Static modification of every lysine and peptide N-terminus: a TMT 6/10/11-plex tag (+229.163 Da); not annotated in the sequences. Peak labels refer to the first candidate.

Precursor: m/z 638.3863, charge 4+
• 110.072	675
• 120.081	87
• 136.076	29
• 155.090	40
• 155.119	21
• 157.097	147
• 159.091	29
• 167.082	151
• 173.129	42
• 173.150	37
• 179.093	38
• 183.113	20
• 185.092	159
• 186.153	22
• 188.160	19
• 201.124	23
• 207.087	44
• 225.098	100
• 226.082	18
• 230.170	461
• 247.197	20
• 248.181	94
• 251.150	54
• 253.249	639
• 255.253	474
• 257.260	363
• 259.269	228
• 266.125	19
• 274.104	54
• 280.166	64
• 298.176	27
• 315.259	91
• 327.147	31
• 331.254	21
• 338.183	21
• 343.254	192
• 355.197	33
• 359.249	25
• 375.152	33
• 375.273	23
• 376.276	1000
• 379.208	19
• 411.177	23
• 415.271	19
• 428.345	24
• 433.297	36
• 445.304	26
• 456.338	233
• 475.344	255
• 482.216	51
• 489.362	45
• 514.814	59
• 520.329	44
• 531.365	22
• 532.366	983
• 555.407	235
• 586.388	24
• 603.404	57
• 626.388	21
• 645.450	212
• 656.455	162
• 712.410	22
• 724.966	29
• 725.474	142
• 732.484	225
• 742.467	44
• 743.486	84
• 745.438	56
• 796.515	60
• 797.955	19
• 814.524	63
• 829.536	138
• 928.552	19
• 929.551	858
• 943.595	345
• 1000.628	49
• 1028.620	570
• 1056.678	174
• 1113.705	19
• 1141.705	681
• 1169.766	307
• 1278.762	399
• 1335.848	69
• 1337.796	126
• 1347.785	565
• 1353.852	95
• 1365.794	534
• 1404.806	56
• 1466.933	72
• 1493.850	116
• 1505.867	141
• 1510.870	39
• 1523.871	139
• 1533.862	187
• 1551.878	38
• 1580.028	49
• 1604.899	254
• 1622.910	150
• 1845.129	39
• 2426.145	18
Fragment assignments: 376.276: y1+ | 532.366: y3+ | 929.551: b7+ | 1141.705: b9+ | 110.072: imm H | 1028.620: b8+ | 1347.785: b11-H2O+ | 1365.794: b11+ | 230.170: intact tag | 1278.762: b10+ | 475.344: y2+ | 1604.899: b13-H2O+ | 555.407: b3+ | 456.338: b2+ | 732.484: y5+ | 645.450: y4+ | 343.254: b1+ | 1533.862: b12-H2O+ | 656.455: b4+ | 185.092: PS internal | 167.082: PS-H2O internal | 1622.910: b13+ | 157.097: GV internal | 725.474: b5-H2O+ | 1505.867: y12-NH3+ | 1523.871: a12+ | 829.536: y6+ | 1337.796: a11+ | 225.098: HS internal | 315.259: a1+ | 743.486: b5+ | 280.166: PSL-H2O internal | 814.524: b6+ | 796.515: b6-H2O+ | 251.150: LH internal | 274.104: SAD internal | 482.216: HSWA internal | 1000.628: a8+ | 207.087: HS-H2O internal | 173.129: VT-CO internal | 1551.878: b12+ | 355.197: AVPS internal | 375.152: TSAD internal | 159.091: imm W | 298.176: PSL internal | 359.249: y1-NH3+ | 428.345: a2+ | 201.124: VT internal | 411.177: HSW internal | 338.183: LHS internal | 183.113: VT-H2O internal | 415.271: y6++ | 1113.705: a9+
Best match: IIVTSADVLHSWAVPSLGVK, 0.99
PTMs: only the fixed ones; Molecular formula: C113[13C]8H198N26[15N]2O31; Theoretical neutral mass: 2549.4987 Da; Precursor error: +6.8 ppm; Share of listed intensity explained: 73%; Bond coverage: 19 of 19; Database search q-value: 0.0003; From protein: Cytochrome c oxidase subunit 2 (COX2, Q00809); Taxon: Pisum sativum; Precursor neutral mass: 2549.516 Da; Stretches of unproven order: none

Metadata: Derived from Lathyrus oleraceus subsp. oleraceus. The sample: material: seed protein isolate. The sample was digested using trypsin. Note that the instrument was Q Exactive.